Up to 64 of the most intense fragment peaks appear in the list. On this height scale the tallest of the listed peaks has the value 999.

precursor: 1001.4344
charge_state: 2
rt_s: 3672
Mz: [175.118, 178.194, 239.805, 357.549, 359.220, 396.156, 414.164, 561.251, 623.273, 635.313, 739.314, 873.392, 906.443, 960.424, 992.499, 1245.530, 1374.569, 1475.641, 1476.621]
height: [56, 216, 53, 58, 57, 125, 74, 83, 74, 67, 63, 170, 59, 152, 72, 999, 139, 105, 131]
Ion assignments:
mz,ion
175.12,y1
561.25,y4
873.39,y7
960.42,y8
1245.53,y11
623.27,y11^2
1374.57,y12
1475.64,y13
414.16,b3
396.16,b3-H2O
Top hit: YSYLTEPGMSPQSPC[Carbamidomethyl]ER
Assignment confidence: 0.99
Elemental formula: C85H128N22O30S2

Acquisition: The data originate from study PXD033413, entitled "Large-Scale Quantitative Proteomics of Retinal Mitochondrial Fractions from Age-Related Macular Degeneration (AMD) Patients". Sample source (organism): Homo sapiens. Conditions of this sample: material: retinal pigment epithelium, organelle-enriched fraction; clinical group: no AMD (Minnesota Grading System stage 1). Proteolytic enzyme: trypsin. For these measurements the instrument was Orbitrap Fusion Lumos.